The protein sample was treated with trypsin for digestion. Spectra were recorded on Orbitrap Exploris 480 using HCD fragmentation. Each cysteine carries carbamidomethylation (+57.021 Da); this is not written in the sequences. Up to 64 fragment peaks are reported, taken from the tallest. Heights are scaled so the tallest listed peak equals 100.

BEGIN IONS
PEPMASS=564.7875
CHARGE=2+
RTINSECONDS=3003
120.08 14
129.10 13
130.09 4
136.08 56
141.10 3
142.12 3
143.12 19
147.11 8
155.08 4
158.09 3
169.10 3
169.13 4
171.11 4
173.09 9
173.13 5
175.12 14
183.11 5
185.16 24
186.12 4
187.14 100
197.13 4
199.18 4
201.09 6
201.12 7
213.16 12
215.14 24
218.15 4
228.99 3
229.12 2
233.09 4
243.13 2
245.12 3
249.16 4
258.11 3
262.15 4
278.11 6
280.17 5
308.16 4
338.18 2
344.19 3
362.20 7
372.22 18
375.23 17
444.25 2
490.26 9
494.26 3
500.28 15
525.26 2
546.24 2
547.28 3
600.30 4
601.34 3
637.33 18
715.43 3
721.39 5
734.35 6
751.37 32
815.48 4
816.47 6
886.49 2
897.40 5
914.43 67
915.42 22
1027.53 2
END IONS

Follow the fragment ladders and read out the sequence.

Precursor m/z = 564.7875, charge = 2+, neutral mass = 1127.560 Da.

y ladder as read from the C-terminus, with water plus a proton (19.018) as the base:
y1 175.12: +156.10 = R
y2 262.15: +87.03 = S
y3 375.23: +113.08 = L/I
y4 490.26: +115.03 = D
y5 637.33: +147.07 = F
y6 751.37: +114.04 = N
y7 914.43: +163.06 = Y
y8 1027.53: +113.10 = L/I
Mass difference, last y ion to MH+: 101.04 = T

TLYNFDLSR, calculated mass 1127.561 Da, is the peptide that was matched. Caveat: nothing in these steps tells L from I.

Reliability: 99%
Peaks accounted for:
mz,ion
187.14,a2
914.43,y7
136.08,imm. Y
751.37,y6
215.14,b2
637.33,y5
375.23,y3
175.12,y1
120.08,imm. F
490.26,y4
201.12,LS internal
278.11,YN internal
734.35,y6-17
183.11,LS-18 internal
897.40,y7-17
173.13,LS-28 internal
197.13,b2-18
262.15,y2
245.12,y2-17
158.09,y1-17
1027.53,y8
229.12,DL internal